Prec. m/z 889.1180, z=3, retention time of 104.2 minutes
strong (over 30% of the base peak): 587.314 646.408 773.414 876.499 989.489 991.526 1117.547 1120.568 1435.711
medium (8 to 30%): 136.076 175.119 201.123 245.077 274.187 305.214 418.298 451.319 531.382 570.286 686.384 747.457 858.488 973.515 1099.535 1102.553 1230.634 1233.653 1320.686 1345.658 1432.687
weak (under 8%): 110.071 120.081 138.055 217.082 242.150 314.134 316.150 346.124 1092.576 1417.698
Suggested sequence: (tmtpro)-LLDTEDELSDIQTDSVPSEVR - almost certain
Modifications: a TMTpro tag on the N-terminus
Elemental formula: C106[13C]7H186N26[15N]2O45
Error: +0.7 ppm
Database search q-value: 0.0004
Measured neutral mass: 2664.332 Da
Order not fixed by the main ion series: T13-D14, P17-E19
Peak labels: 587.314 y(5), 1120.568 b(7), 991.526 b(6), 989.489 y(9), 1117.547 y(10), 646.408 b(3), 1435.711 b(10), 773.414 y(7), 876.499 b(5), 747.457 b(4), 531.382 b(2), 245.077 int. ED, 418.298 b(1), 274.187 y(2), 175.119 y(1), 1432.687 y(13), 858.488 b(5)-H2O, 1233.653 b(8), 570.286 y(5)-NH3, 973.515 b(6)-H2O, 1099.535 y(10)-H2O, 1345.658 y(12), 1230.634 y(11), 1102.553 b(7)-H2O, 1320.686 b(9), 686.384 y(6), 201.123 int. LS, 305.214 tag ion, 217.082 int. DT, 1092.576 a(7), 314.134 int. PSE, 346.124 int. DTE, 1417.698 b(10)-H2O, 242.150 int. IQ, 316.150 int. LSD

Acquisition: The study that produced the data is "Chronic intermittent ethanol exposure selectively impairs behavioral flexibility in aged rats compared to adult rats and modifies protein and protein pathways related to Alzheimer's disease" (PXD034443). Organism: Rattus norvegicus. The sample: material: hippocampus; time: aged (70 weeks old at start); extract: phosphopeptide enrichment; tmt mix: ethanol gavage and water gavage rats; fraction: 4. Enzymatic digestion was performed using trypsin. Instrument of acquisition: Q Exactive HF.